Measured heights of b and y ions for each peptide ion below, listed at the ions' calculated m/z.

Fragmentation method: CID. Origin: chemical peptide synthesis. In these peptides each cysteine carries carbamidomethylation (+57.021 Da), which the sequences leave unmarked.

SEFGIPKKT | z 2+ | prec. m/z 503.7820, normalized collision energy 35
217.082	32	b2
248.160	10	y2
364.150	13	b3
376.255	3	y3
395.745	88	y7^2+
421.172	21	b4
444.253	14	b8^2+
460.266	4	y8^2+
473.308	100	y4
534.256	22	b5
586.392	6	y5
643.414	38	y6
759.404	3	b7
790.482	45	y7
887.499	16	b8

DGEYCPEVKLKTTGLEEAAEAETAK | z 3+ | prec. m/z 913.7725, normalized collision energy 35
302.098	6	b3
319.198	3	y3
324.664	3	y6^2+
448.240	4	y4
465.162	8	b4
519.277	9	y5
625.192	12	b5
648.320	9	y6
660.319	1	y13^2+
710.842	3	y14^2+
719.357	18	y7
722.245	1	b6
761.366	4	b13^2+
774.891	9	y15^2+
790.394	23	y8
831.433	9	y16^2+
846.419	5	b15^2+
851.288	5	b7
895.481	15	y17^2+
919.437	12	y9
945.015	14	y18^2+
950.356	9	b8
975.462	8	b17^2+
1009.536	1	y19^2+
1010.980	8	b18^2+
1046.499	5	b19^2+
1048.479	28	y10
1058.063	100	y20^2+
1078.451	2	b9
1111.020	8	b20^2+
1138.078	32	y21^2+
1146.539	5	b21^2+
1161.563	7	y11
1191.535	7	b10
1211.060	4	b22^2+
1218.585	15	y12
1219.610	28	y22^2+
1261.584	2	b23^2+
1297.102	4	b24^2+
1319.630	12	y13
1420.680	12	y14
1548.775	2	y15

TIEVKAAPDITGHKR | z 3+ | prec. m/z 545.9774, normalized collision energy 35
175.119	6	y1
215.139	10	b2
220.640	2	y3^2+
249.151	2	y4^2+
299.675	9	y5^2+
303.214	3	y2
321.695	1	b6^2+
344.182	8	b3
356.217	29	y6^2+
357.213	3	b7^2+
405.740	2	b8^2+
413.730	1	y7^2+
440.273	5	y3
443.250	5	b4
462.257	21	y8^2+
463.253	3	b9^2+
497.294	24	y4
519.795	6	b10^2+
533.294	24	y10^2+
570.319	2	b11^2+
571.345	2	b5
597.341	33	y11^2+
598.342	18	y5
642.382	4	b6
646.875	25	y12^2+
667.359	3	b13^2+
711.426	100	y6
713.419	11	b7
731.407	21	b14^2+
767.939	3	y14^2+
826.453	1	y7
923.506	9	y8
925.499	14	b9
994.543	3	y9
1038.583	2	b10
1065.580	4	y10

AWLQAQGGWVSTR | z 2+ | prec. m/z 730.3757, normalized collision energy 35
258.124	29	b2
276.167	12	y2
363.199	63	y3
371.208	22	b3
445.728	7	y8^2+
462.267	51	y4
481.246	5	y9^2+
499.266	17	b4
545.275	10	y10^2+
570.303	41	b5
601.817	93	y11^2+
648.346	24	y5
694.857	20	y12^2+
698.362	100	b6
705.368	37	y6
755.383	15	b7
762.389	95	y7
812.405	15	b8
890.448	71	y8
961.485	85	y9
998.484	37	b9
1089.544	46	y10
1097.553	56	b10
1184.585	7	b11
1202.628	20	y11
1285.632	17	b12